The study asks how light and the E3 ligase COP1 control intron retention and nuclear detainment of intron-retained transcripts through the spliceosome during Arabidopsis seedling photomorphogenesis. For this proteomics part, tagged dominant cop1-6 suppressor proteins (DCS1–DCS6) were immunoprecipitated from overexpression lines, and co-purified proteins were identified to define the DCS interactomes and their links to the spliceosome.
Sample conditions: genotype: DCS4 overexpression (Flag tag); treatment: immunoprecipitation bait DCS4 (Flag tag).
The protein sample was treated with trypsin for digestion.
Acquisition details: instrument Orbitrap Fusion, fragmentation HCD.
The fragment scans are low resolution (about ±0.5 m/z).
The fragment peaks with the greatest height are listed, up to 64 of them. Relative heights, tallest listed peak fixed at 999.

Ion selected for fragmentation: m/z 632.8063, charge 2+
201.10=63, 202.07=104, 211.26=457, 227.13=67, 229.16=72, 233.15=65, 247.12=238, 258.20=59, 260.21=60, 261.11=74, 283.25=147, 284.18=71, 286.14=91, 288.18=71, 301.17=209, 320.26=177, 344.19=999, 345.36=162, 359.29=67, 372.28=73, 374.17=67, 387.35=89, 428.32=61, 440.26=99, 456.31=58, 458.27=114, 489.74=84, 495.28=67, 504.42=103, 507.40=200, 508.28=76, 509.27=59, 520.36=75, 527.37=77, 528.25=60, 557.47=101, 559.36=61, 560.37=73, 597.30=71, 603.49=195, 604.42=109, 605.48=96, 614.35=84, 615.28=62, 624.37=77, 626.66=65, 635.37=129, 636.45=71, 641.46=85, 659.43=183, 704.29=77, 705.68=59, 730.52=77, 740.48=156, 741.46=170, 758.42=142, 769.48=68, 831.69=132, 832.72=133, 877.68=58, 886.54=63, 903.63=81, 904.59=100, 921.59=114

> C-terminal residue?
The residue is aspartate (D).

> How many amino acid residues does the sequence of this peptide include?
Residues: 12.

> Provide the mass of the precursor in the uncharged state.
In daltons, 1263.598, from (m/z − 1.00728) × 2.

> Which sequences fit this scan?
NSVATGEVYPLD, high

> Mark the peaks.
247.12: y2
344.19: y3
507.40: y4
202.07: b2
301.17: b3
372.28: b4
659.43: b7
758.42: b8
921.59: b9
229.16: y2-H2O
283.25: b3-H2O
456.31: b5-NH3
740.48: b8-H2O
741.46: b8-NH3
508.28: y4 13C